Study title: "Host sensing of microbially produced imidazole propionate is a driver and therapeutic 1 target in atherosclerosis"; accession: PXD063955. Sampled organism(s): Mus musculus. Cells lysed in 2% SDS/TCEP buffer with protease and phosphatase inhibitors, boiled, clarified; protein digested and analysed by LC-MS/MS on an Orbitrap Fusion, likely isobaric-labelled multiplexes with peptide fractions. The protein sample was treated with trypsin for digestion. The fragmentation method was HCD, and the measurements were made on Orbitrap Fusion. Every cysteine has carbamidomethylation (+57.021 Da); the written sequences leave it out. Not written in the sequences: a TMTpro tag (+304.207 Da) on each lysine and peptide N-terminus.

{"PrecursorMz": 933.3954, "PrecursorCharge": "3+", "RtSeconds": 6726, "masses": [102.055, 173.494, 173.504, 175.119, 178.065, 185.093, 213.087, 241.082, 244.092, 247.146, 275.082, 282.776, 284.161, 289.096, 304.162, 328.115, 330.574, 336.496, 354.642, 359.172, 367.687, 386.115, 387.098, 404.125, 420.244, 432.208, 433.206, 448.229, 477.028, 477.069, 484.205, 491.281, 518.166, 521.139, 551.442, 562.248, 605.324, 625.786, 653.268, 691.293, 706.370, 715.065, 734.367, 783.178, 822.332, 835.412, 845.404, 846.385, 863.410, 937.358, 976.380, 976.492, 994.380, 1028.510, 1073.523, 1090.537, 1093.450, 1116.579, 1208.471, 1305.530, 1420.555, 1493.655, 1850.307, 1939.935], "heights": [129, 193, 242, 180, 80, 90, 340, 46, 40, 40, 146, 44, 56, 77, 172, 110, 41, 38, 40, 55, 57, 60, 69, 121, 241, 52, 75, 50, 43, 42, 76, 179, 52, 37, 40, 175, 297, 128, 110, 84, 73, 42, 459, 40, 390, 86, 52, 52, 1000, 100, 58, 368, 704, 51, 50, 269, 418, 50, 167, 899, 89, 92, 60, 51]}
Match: DANEELNCQDPDVGDMEEEER
Reliability: 0.99
Formula: C104[13C]7H173N29[15N]2O49S2
Calculated monoisotopic mass: 2797.1615 Da
Backbone bonds with an ion: 19 of 20
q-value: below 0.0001
Protein: Leucine-rich repeat flightless-interacting protein 1 (Lrrfip1, Q3UZ39)
Taxon: Mus musculus
Measured neutral mass: 2797.164 Da
Order taken from the database: C8-Q9
Assigned peaks: 863.410 -> b5, 1305.530 -> y11, 994.380 -> y8, 734.367 -> b4, 1093.450 -> y9, 822.332 -> y6, 976.492 -> b6, 213.087 -> internal-DP, 605.324 -> b3, 1090.537 -> b7, 420.244 -> b1, 175.119 -> y1, 491.281 -> b2, 562.248 -> y4, 304.162 -> y2, 1208.471 -> y10, 275.082 -> internal-NC, 102.055 -> immonium E, 404.125 -> internal-CQD, 653.268 -> y11(2+), 328.115 -> internal-DPD, 937.358 -> y7, 1493.655 -> b10, 185.093 -> internal-DP-28, 1420.555 -> y12, 835.412 -> a5, 691.293 -> y5, 289.096 -> internal-CQ, 484.205 -> internal-PDVGD, 433.206 -> y3, 706.370 -> a4, 845.404 -> b5-18, 518.166 -> internal-NCQD, 846.385 -> b5-17, 244.092 -> internal-NE